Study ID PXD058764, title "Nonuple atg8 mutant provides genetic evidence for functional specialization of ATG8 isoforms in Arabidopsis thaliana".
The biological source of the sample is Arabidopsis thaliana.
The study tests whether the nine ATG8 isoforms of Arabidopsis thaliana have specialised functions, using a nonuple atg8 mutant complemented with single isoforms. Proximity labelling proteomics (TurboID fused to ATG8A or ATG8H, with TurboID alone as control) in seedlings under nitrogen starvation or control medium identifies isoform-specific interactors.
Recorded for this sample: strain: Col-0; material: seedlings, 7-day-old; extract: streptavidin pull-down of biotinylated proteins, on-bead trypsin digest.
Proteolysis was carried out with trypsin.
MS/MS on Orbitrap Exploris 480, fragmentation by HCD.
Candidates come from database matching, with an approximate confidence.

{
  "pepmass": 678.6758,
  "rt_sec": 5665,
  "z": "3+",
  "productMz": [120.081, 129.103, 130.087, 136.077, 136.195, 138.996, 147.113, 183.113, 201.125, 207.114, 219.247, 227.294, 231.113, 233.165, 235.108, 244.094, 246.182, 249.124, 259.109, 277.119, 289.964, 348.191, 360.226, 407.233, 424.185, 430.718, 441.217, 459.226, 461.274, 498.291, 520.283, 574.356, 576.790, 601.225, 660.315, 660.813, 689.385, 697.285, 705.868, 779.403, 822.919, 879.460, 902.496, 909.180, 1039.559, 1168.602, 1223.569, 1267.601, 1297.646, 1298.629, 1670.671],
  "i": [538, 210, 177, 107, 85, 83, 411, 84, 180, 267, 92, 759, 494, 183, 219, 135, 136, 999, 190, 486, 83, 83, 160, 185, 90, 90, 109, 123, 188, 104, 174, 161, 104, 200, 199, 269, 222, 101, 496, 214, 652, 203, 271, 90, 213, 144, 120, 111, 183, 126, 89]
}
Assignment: EFISFLEEHNVDLTNVK
Match confidence: 0.99
Lower-ranked matches: -
Modifications: none
Formula: C92H140N22O30
Cleavages seen: 14 of 16
Neutral mass: 2033.006 Da
Order not shown by the fragments: E1-F2, N10-V11
Marked peaks: Imm-F 120.08 | y1-H2O 129.10 | y1-NH3 130.09 | y1 147.11 | internal-IS-H2O 183.11 | internal-IS 201.13 | internal-SF-CO 207.11 | internal-SF 235.11 | y2 246.18 | a2 249.12 | b2-H2O 259.11 | b2 277.12 | internal-FIS 348.19 | y3 360.23 | b4-H2O 459.23 | y4 461.27 | y9++ 520.28 | y5 574.36 | y6 689.39 | y12++ 705.87 | y13++ 779.40 | y14++ 822.92 | y15++ 879.46 | y8 902.50 | y9 1039.56 | y10 1168.60 | y11 1297.65